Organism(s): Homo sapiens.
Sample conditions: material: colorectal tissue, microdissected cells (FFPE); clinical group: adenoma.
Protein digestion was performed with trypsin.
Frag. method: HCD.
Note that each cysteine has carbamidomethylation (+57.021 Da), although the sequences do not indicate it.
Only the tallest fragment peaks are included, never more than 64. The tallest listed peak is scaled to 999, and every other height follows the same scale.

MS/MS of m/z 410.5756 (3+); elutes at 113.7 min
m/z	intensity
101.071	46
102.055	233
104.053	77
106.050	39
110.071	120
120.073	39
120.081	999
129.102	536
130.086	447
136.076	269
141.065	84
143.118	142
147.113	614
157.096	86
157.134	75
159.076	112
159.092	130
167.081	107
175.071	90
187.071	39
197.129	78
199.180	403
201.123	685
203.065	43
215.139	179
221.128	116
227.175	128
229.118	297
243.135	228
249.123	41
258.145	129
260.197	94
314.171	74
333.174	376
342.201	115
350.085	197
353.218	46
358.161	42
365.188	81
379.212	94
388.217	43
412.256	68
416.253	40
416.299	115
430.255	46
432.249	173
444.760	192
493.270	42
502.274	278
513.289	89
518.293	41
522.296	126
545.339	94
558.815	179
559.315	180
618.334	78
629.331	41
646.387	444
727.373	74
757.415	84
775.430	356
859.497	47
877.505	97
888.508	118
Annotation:
y1	147.113
y3	416.299
y4	545.339
y5	646.387
y6	775.430
y6^2	388.217
y7	888.508
y7^2	444.760
y8^2	502.274
y9^2	558.815
b2	227.175
b3	342.201
y1-H2O	129.102
y1-NH3	130.086
y6-H2O	757.415
y6-H2O^2	379.212
y8-H2O^2	493.270
a2	199.180
internal-DLE	358.161
immonium E	102.055
y9^2 13C	559.315
Possible identities: {"ILDLETELRK": 0.98}
PTMs: none
Chemical formula: C54H96N14O18
Theoretical neutral mass: 1228.7027 Da
Precursor mass error: +1.8 ppm
Share of listed intensity explained: 44%
Backbone bonds with an ion: 8 of 9
Protein's organism: Homo sapiens
Observed mass: 1228.705 Da